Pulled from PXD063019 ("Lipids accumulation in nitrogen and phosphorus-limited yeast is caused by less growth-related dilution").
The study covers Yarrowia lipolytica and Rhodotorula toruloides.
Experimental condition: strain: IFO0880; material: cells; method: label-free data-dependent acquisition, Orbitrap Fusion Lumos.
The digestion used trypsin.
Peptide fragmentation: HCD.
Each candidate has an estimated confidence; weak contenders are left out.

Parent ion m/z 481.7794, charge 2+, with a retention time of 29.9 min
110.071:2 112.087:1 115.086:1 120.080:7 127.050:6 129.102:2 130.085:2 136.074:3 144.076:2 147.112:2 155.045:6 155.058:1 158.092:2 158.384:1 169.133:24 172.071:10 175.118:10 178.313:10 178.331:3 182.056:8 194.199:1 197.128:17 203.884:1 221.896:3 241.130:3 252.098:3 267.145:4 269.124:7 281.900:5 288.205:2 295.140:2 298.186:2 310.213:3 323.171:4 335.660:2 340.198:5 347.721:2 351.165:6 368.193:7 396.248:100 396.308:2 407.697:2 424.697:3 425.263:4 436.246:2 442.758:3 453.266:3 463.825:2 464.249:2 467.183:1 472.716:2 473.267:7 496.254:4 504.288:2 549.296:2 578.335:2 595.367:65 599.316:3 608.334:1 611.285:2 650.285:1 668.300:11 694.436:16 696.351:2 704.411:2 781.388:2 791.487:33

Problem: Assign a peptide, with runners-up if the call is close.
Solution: GNPVIGHIR
Confidence: very strong

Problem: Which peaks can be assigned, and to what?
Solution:
| m/z | ion |
|---|---|
| 110.071 | H immonium |
| 112.087 | R-NH3 immonium |
| 144.076 | a2 |
| 155.045 | b2-NH3 |
| 158.092 | y1-NH3 |
| 169.133 | internal-PV-CO |
| 172.071 | b2 |
| 175.118 | y1 |
| 197.128 | internal-PV |
| 241.130 | a3 |
| 252.098 | b3-NH3 |
| 269.124 | b3 |
| 288.205 | y2 |
| 298.186 | y5++ |
| 310.213 | internal-PVI |
| 340.198 | a4 |
| 347.721 | y6++ |
| 351.165 | b4-NH3 |
| 368.193 | b4 |
| 396.248 | y7++ |
| 425.263 | y3 |
| 453.266 | y8++ |
| 464.249 | b5-NH3 |
| 473.267 | prec-NH3++ |
| 578.335 | y5-NH3 |
| 595.367 | y5 |
| 694.436 | y6 |
| 791.487 | y7 |